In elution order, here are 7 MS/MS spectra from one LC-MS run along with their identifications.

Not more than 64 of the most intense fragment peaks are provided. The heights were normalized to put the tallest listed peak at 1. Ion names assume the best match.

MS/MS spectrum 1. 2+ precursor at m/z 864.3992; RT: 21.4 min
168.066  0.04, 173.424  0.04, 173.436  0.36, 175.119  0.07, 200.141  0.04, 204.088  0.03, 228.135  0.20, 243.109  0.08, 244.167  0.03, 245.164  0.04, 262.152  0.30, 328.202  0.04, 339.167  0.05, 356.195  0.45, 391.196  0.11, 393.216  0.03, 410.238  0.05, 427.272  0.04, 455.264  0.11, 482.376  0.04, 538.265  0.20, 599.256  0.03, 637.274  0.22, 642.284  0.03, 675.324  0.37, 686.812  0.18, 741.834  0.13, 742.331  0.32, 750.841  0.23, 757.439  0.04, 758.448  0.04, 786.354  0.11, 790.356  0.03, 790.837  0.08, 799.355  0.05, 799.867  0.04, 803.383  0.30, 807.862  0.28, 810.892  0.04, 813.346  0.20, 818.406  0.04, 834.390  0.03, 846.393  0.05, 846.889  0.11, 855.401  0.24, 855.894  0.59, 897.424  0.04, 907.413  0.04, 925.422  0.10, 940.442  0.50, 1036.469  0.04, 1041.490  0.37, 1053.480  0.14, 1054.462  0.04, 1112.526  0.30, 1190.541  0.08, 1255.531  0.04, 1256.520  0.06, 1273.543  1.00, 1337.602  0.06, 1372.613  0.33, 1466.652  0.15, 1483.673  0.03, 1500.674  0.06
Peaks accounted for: 175.119 is y(1), 262.152 is y(2), 391.196 is y(3), 538.265 is y(4), 675.324 is y(5), 803.383 is y(6), 940.442 is y(7), 1041.490 is y(8), 1112.526 is y(9), 1273.543 is y(10), 637.274 is y(10)++, 1372.613 is y(11), 686.812 is y(11)++, 1500.674 is y(12), 750.841 is y(12)++, 807.862 is y(13)++, 228.135 is b(2), 356.195 is b(3), 455.264 is b(4), 925.422 is b(8), 1053.480 is b(9), 1190.541 is b(10), 1337.602 is b(11), 1466.652 is b(12), 786.354 is y(6)-NH3, 1255.531 is y(10)-H2O, 1256.520 is y(10)-NH3, 741.834 is y(12)-H2O++, 742.331 is y(12)-NH3++, 799.355 is y(13)-NH3++, 339.167 is b(3)-NH3, 599.256 is b(5)-NH3, 907.413 is b(8)-H2O, 200.141 is a(2), 328.202 is a(3), 427.272 is a(4), 897.424 is a(8), 855.401 is prec-H2O++, 855.894 is prec-NH3++, 243.109 is NQ internal, 799.867 is y(13)-NH3++ isotope
Likeliest peptide: LNQVC[+58.0055]ATHQHFESR (confidence 0.90)

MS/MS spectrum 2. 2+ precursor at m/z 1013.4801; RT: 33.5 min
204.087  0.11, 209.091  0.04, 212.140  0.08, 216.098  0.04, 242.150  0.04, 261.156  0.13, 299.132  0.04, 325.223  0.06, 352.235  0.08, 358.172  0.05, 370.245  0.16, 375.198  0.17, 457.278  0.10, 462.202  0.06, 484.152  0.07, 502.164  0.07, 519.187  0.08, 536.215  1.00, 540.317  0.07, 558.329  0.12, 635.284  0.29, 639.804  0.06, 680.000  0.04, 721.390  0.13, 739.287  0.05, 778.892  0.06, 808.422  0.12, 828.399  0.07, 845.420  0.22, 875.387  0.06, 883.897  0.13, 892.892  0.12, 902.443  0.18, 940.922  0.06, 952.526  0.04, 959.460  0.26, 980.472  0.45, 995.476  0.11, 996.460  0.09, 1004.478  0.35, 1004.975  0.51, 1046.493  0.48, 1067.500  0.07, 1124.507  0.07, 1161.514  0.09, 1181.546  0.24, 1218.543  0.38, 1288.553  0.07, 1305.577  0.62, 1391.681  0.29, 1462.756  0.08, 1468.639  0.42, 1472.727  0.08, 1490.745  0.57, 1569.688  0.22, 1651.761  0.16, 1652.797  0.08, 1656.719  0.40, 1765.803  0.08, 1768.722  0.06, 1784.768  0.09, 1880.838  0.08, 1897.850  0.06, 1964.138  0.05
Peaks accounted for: 261.156 is y(2), 375.198 is y(3), 536.215 is y(4), 635.284 is y(5), 845.420 is y(7), 902.443 is y(8), 959.460 is y(9), 1046.493 is y(10), 1161.514 is y(11), 1218.543 is y(12), 1305.577 is y(13), 1468.639 is y(14), 1569.688 is y(15), 1656.719 is y(16), 1784.768 is y(17), 892.892 is y(17)++, 1897.850 is y(18), 370.245 is b(3), 457.278 is b(4), 558.329 is b(5), 721.390 is b(6), 808.422 is b(7), 980.472 is b(9), 1067.500 is b(10), 1181.546 is b(12), 639.804 is b(13)++, 1391.681 is b(14), 1490.745 is b(15), 1651.761 is b(16), 1765.803 is b(17), 358.172 is y(3)-NH3, 519.187 is y(4)-NH3, 828.399 is y(7)-NH3, 1288.553 is y(13)-NH3, 883.897 is y(17)-H2O++, 1880.838 is y(18)-NH3, 940.922 is y(18)-NH3++, 352.235 is b(3)-H2O, 540.317 is b(5)-H2O, 1472.727 is b(15)-H2O, 1462.756 is a(15), 1004.478 is prec-H2O++, 1004.975 is prec-NH3++, 216.098 is QS internal, 242.150 is IQ internal, 299.132 is SGGP internal
Likeliest peptide: KIQSTYSGDSGGPLVC[+58.0055]NNK (confidence 0.90)

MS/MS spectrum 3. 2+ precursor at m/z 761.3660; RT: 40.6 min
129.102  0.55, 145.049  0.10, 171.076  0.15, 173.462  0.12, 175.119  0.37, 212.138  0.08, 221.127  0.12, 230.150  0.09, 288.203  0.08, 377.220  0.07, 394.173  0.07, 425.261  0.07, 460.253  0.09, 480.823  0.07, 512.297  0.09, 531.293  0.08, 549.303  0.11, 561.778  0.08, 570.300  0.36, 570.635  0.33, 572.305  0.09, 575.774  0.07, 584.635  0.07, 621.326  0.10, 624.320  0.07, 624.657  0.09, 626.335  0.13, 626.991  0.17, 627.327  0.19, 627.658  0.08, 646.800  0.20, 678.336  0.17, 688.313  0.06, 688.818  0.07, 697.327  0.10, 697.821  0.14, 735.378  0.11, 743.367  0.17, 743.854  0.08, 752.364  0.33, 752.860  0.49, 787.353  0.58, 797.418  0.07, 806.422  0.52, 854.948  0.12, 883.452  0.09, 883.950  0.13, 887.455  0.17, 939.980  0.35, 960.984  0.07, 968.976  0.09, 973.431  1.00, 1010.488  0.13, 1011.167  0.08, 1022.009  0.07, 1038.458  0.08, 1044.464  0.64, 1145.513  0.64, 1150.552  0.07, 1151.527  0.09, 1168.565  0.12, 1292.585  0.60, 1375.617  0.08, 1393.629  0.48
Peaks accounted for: 175.119 is y(1), 288.203 is y(2), 425.261 is y(3), 512.297 is y(4), 626.335 is y(5), 787.353 is y(6), 394.173 is y(6)++, 973.431 is y(7), 1044.464 is y(8), 1145.513 is y(9), 1292.585 is y(10), 646.800 is y(10)++, 1393.629 is y(11), 697.327 is y(11)++, 230.150 is b(2), 377.220 is b(3), 549.303 is b(5), 735.378 is b(6), 1375.617 is y(11)-H2O, 688.313 is y(11)-H2O++, 212.138 is b(2)-H2O, 460.253 is b(4)-H2O, 531.293 is b(5)-H2O, 752.364 is prec-H2O++, 752.860 is prec-NH3++, 688.818 is y(11)-H2O++ isotope, 697.821 is y(11)++ isotope
Likeliest peptide: KTFTAWC[+58.0055]NSHLR (confidence 0.90)

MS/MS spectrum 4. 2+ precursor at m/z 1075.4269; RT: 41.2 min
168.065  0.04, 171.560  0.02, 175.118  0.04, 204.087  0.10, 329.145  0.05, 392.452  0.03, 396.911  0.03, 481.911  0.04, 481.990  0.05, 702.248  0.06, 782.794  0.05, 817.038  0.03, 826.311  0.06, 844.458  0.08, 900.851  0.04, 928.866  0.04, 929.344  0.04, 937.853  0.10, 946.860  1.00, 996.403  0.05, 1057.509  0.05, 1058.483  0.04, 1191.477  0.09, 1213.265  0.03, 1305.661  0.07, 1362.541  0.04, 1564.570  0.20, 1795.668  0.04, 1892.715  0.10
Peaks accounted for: 175.118 is y(1), 1191.477 is y(10), 1564.570 is y(13), 782.794 is y(13)++, 826.311 is y(14)++, 1795.668 is y(16), 1892.715 is y(17), 946.860 is y(17)++, 996.403 is y(18)++, 937.853 is y(17)-H2O++, 329.145 is PGSS internal
Likeliest peptide: GTVPGSSPC[+58.0055]DSSSGTC[+58.0055]FC[+58.0055]KR (confidence 0.90)

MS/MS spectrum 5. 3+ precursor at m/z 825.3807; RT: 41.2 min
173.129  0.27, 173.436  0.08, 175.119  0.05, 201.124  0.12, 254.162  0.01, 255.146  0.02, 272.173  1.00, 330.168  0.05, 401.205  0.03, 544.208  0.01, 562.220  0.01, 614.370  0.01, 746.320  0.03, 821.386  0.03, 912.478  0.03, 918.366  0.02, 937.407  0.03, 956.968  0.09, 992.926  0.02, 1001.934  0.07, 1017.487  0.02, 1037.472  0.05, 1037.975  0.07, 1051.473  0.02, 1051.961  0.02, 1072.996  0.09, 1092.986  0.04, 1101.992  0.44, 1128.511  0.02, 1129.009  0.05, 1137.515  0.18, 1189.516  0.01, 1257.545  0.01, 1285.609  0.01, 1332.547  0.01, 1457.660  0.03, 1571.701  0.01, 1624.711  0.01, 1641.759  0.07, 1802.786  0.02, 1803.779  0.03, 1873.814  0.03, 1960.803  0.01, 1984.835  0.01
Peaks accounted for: 175.119 is y(1), 272.173 is y(2), 614.370 is y(5), 1017.487 is y(8), 956.968 is y(16)++, 1037.472 is y(17)++, 1072.996 is y(18)++, 1137.515 is y(19)++, 201.124 is b(2), 330.168 is b(3), 401.205 is b(4), 562.220 is b(5), 1285.609 is b(11), 1457.660 is b(13), 1571.701 is b(14), 1101.992 is b(19)++, 254.162 is y(2)-H2O, 255.146 is y(2)-NH3, 1128.511 is y(19)-H2O++, 1129.009 is y(19)-NH3++, 544.208 is b(5)-H2O, 1092.986 is b(19)-H2O++, 173.129 is a(2), 1037.975 is y(17)++ isotope
Likeliest peptide: TVEAC[+58.0055]PVIREEGDNC[+58.0055]QVKDPR (confidence 0.90)

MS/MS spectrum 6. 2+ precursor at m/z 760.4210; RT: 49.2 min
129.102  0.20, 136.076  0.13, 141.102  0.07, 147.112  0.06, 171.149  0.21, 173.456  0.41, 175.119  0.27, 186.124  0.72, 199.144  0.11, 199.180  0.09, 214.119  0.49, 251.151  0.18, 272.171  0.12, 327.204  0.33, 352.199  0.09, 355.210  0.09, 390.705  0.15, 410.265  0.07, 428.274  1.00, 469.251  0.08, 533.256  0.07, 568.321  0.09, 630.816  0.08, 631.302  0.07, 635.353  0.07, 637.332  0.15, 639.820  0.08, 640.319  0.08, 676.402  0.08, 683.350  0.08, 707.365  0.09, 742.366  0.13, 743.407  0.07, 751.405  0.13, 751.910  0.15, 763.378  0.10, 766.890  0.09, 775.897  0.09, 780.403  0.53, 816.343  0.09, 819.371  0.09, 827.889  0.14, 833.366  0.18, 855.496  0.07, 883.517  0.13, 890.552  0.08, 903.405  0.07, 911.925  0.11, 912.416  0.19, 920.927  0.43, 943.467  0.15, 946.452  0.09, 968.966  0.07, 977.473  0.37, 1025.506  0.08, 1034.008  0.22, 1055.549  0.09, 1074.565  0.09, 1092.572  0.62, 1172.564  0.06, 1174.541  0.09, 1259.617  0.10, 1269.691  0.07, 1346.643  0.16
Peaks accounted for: 175.119 is y(1), 428.274 is y(3), 883.517 is y(7), 1055.549 is y(9), 1269.691 is y(11), 635.353 is y(11)++, 251.151 is b(2), 352.199 is b(3), 637.332 is b(6), 1092.572 is b(10), 410.265 is y(3)-H2O, 1074.565 is b(10)-H2O, 751.910 is prec-NH3++
Likeliest peptide: LHTLGDNLLDPRR (confidence 0.99)
Elemental formula: C65H110N22O20
Another precursor seems to contribute: NVIIWGNHSSTQYPDVNHAK [z=3] - 147.112 is y(1), 214.119 is b(2), 327.204 is b(3), 355.210 is y(3), 469.251 is y(4), 568.321 is y(5), 683.350 is y(6), 780.403 is y(7), 943.467 is y(8), 1172.564 is y(10), 1259.617 is y(11), 1346.643 is y(12)

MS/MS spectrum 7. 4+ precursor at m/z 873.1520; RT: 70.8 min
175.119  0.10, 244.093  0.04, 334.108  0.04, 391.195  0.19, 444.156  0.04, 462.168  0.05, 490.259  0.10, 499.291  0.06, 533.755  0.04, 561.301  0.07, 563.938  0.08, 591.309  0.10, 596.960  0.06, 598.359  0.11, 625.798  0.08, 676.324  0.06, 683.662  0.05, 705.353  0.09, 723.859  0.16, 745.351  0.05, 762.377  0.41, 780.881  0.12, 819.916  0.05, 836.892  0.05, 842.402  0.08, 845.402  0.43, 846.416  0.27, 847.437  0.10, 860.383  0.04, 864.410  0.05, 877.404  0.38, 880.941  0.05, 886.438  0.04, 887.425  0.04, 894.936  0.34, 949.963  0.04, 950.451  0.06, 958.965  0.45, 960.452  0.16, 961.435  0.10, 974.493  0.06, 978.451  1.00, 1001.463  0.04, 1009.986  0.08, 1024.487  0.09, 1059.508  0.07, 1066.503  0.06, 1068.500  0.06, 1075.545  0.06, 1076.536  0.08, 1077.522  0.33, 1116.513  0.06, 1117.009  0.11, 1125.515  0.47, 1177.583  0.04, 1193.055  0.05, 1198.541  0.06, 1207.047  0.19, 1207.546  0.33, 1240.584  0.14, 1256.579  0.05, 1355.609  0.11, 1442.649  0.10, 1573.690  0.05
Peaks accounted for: 175.119 is y(1), 391.195 is y(3), 490.259 is y(4), 591.309 is y(5), 705.353 is y(6), 762.377 is y(7), 877.404 is y(8), 978.451 is y(9), 1077.522 is y(10), 1240.584 is y(11), 1355.609 is y(12), 1442.649 is y(13), 1573.690 is y(14), 1066.503 is b(9), 533.755 is b(9)++, 625.798 is b(11)++, 723.859 is b(13)++, 780.881 is b(14)++, 845.402 is b(15)++, 563.938 is b(15)+++, 894.936 is b(16)++, 596.960 is b(16)+++, 958.965 is b(17)++, 1024.487 is b(18)++, 1125.515 is b(20)++, 1207.047 is b(21)++, 1256.579 is b(22)++, 745.351 is y(7)-NH3, 860.383 is y(8)-NH3, 1059.508 is y(10)-H2O, 836.892 is b(15)-NH3++, 949.963 is b(17)-H2O++, 950.451 is b(17)-NH3++, 1116.513 is b(20)-H2O++, 1117.009 is b(20)-NH3++, 1198.541 is b(21)-NH3++, 244.093 is EN internal, 334.108 is MSD internal, 462.168 is QMSD internal, 1207.546 is b(21)++ isotope
Likeliest peptide: KIC[+58.0055]ENPVHSPSPVNEVQMSDYVTDGNTVTDR (confidence 0.90)

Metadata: Source organism: Mus musculus. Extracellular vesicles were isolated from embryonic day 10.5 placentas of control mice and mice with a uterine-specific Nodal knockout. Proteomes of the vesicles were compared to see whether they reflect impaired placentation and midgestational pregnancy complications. Conditions of this sample: material: placental extracellular vesicles; time: embryonic day 10.5; extract: size exclusion chromatography EVs, gel band. The peptides result from digestion with trypsin. The instrument in this experiment was Orbitrap Fusion.